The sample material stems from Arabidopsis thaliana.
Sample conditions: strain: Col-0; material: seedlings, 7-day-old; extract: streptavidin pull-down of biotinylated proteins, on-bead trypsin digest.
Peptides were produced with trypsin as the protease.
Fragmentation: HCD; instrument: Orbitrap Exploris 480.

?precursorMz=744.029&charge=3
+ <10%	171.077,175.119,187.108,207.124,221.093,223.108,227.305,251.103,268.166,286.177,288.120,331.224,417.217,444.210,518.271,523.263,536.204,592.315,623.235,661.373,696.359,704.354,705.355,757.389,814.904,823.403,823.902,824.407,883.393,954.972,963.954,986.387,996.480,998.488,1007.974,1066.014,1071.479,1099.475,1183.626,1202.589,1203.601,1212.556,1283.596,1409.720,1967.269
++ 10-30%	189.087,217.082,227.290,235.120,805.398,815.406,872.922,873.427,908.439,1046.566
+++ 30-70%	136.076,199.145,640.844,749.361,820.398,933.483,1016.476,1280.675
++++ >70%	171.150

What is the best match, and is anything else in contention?
VVSEADGYQ(deam)PHLIAPEQGYR (secure, 99%)

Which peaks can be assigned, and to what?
[(136.076, "immonium Y"), (171.150, "a2"), (175.119, "y1"), (187.108, "int VS"), (189.087, "int SE-CO"), (199.145, "b2"), (207.124, "int PH-CO"), (217.082, "int SE"), (221.093, "int GY"), (235.120, "int PH"), (268.166, "b3-H2O"), (286.177, "b3"), (288.120, "int SEA"), (523.263, "y4"), (592.315, "y10++"), (640.844, "y11++"), (696.359, "y12-H2O++"), (749.361, "y6"), (815.406, "y14++"), (820.398, "y7"), (872.922, "y15++"), (873.427, "y15++ M+1"), (908.439, "y16++"), (933.483, "y8"), (963.954, "y17-H2O++"), (1016.476, "y18++"), (1046.566, "y9"), (1066.014, "y19++"), (1183.626, "y10"), (1280.675, "y11"), (1409.720, "y12")]

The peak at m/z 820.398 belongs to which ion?
The annotation at m/z 820.398 is y7, which stands for the last 7 residues (APEQGYR), charge 1+.